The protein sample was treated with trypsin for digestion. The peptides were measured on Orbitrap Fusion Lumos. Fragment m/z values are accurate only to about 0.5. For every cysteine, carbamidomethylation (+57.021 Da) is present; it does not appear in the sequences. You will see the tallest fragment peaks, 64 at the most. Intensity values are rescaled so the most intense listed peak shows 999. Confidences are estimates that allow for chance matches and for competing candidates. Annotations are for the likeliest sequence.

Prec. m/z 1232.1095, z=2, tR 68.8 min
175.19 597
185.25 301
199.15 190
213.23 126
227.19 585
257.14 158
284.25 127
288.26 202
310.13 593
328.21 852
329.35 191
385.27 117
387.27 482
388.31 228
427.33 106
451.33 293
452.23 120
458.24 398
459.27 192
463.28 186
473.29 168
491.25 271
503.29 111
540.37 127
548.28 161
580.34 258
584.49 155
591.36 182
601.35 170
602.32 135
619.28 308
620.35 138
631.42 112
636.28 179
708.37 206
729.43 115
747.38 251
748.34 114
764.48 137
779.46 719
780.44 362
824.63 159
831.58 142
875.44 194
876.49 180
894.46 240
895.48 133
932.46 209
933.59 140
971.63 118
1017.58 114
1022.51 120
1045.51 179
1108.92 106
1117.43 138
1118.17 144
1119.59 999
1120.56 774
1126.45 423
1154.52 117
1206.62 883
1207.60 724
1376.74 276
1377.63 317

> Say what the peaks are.
175.19 -> y1, 185.25 -> a2, 213.23 -> b2, 288.26 -> y2, 310.13 -> b3, 451.33 -> y3, 452.23 -> y3+i, 540.37 -> b5, 580.34 -> y4, 708.37 -> y5, 779.46 -> y6, 780.44 -> y6+i, 831.58 -> b8, 894.46 -> y7, 895.48 -> y7+i, 1022.51 -> y8, 1119.59 -> y9, 1120.56 -> y9+i, 1206.62 -> y10, 1207.60 -> y10+i, 1376.74 -> y12

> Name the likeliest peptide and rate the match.
#1 LVPETYGAQQGISPQDAQEYIR	confident

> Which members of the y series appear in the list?
y1, y2, y3, y4, y5, y6, y7, y8, y9, y10 and y12.

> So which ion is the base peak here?
m/z 1119.59: y9, the last 9 residues (PQDAQEYIR), charge 1+.